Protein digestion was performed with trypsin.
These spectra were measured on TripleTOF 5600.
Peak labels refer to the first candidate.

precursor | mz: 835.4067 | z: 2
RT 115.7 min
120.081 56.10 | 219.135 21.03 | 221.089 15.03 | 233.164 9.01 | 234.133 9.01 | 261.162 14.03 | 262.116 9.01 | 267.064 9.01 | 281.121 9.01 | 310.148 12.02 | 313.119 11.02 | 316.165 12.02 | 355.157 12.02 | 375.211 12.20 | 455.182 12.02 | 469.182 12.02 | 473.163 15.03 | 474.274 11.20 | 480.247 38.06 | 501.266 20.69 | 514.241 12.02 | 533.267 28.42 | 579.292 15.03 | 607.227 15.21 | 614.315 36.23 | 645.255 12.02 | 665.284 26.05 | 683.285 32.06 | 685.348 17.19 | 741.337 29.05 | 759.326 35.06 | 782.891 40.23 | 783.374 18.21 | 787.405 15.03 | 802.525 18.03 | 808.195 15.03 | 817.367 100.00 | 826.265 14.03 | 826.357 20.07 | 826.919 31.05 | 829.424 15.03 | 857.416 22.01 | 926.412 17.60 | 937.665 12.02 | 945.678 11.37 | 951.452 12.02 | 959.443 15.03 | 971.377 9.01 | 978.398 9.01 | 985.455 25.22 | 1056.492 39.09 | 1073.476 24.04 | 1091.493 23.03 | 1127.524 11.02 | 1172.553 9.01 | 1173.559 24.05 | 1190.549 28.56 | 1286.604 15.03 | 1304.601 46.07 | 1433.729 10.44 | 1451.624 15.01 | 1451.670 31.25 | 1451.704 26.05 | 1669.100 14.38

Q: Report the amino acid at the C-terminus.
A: S, serine.

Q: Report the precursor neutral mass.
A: Applying (m/z − 1.00728) × 2 yields 1668.799 Da.

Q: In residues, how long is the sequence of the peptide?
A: Residue count: 17.

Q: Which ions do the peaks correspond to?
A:
y2: 219.135
y5: 480.247
y10: 985.455
y11: 1056.492
y12: 1127.524
b6: 614.315
b7: 685.348
b11: 1091.493
b12: 1190.549
b14: 1304.601
b15: 1451.670
b10-H2O: 926.412
b11-H2O: 1073.476
b12-H2O: 1172.553
b12-NH3: 1173.559
b14-H2O: 1286.604
internal-GGF: 262.116
immonium F: 120.081

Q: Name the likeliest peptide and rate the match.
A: LVDTNAAGDSFVGGFLS
Posterior probability: 99%